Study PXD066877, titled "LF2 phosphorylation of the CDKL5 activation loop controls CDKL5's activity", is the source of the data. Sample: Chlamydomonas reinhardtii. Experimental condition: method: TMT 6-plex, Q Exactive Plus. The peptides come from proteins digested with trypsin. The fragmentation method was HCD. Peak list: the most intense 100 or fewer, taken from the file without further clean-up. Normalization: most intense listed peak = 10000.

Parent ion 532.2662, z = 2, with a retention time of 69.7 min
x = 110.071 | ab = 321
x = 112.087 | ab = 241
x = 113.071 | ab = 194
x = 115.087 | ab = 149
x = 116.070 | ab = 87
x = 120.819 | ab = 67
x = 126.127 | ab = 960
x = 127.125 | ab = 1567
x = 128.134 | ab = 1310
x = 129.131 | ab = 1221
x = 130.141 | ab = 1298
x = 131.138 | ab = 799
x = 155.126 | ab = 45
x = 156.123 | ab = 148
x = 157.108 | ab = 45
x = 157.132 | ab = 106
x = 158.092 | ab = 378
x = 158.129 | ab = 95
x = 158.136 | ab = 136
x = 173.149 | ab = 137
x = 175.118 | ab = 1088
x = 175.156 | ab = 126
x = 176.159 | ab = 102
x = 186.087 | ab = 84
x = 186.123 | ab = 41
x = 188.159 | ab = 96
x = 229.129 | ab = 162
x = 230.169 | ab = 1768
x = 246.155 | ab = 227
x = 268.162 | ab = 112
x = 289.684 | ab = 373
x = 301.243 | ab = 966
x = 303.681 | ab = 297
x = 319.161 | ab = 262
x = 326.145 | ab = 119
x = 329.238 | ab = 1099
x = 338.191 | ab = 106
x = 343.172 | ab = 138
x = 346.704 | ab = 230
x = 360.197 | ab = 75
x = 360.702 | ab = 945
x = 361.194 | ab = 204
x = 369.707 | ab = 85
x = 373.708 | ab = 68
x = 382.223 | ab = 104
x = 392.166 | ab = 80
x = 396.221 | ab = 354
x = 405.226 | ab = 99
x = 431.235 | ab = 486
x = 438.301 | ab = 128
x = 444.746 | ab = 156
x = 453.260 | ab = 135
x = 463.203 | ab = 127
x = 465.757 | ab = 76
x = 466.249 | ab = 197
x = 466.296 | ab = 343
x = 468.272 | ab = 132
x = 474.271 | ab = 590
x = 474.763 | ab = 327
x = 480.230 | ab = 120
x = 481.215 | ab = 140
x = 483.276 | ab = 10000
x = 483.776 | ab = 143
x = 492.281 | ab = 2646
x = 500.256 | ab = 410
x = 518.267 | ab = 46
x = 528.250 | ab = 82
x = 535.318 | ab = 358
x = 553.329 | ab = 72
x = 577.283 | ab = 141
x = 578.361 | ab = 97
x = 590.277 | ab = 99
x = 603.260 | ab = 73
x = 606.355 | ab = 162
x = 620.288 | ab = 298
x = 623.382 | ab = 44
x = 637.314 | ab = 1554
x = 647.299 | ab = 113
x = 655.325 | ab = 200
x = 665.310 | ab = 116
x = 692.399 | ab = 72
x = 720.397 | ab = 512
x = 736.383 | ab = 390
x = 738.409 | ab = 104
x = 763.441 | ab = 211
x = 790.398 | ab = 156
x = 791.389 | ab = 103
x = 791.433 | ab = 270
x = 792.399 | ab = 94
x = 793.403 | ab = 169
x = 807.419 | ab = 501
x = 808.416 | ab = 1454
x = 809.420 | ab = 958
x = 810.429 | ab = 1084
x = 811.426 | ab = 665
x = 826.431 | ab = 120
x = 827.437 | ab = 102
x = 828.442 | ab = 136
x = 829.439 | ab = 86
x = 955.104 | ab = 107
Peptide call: [TMT6plex]-VHS[Phospho]ANAR
How sure: confident, 99%
Share of listed intensity explained: 66%
Backbone bonds with an ion: 6 of 6
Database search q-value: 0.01
Source protein: Uncharacterized protein (CHLRE_01g049300v5, A0A2K3E7X6)
Residues: 54-60
Protein's organism: Chlamydomonas reinhardtii
Identified fragments:
mz,ion
110.071,immonium H
112.087,immonium R-NH3
126.127,reporter ion
127.125,reporter ion
128.134,reporter ion
129.131,reporter ion
130.141,reporter ion
131.138,reporter ion
157.108,y1-H2O
158.092,y1-NH3
175.118,y1
186.087,int AN
229.129,y2-NH3
230.169,cleaved tag
246.155,y2
301.243,a1
303.681,b4-H3PO4 2+
319.161,y6-H3PO4 2+
329.238,b1
343.172,y3-NH3
360.197,y3
360.702,b5-H3PO4 2+
396.221,b6-H3PO4 2+
431.235,y4
438.301,a2
466.296,b2
483.276,parent-H3PO4 2+
483.776,parent-H3PO4 2+ M+1
500.256,y5-H3PO4
535.318,b3-H3PO4
606.355,b4-H3PO4
637.314,y6-H3PO4
720.397,b5-H3PO4
791.433,b6-H3PO4